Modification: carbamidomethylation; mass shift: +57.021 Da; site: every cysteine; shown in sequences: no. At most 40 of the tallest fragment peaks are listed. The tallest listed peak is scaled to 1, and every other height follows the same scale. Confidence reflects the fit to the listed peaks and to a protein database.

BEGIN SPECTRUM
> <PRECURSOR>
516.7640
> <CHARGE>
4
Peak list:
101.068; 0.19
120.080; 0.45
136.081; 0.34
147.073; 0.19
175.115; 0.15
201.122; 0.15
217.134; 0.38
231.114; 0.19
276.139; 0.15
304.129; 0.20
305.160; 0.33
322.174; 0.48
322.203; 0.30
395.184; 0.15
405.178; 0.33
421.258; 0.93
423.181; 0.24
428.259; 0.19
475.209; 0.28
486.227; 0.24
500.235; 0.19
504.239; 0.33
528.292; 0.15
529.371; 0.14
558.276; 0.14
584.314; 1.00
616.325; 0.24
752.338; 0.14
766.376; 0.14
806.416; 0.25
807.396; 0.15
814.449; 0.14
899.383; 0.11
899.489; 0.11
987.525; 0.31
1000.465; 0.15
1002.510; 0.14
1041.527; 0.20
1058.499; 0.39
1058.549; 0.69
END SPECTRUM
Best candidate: SSFTVQDLKPFTEYVFR, probability 0.90
Mods: none
Elemental formula: C97H142N22O28
Bonds covered: 4 of 16
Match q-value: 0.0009
Source protein: Interleukin-6 receptor subunit beta (IL6ST, P40189)
Location: 282-298
Taxon: Homo sapiens
Measured neutral mass: 2063.027 Da
Marked peaks:
ion	m/z
F immonium	120.080
int TV	201.122
b3-18	304.129
y2-17	305.160
b4-18	405.178
y3	421.258
b4	423.181
b5-18	504.239
y4	584.314
y8	1058.549

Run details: The sample analysed here came from Homo sapiens. The digesting enzyme was trypsin. MS instrument: TripleTOF 5600.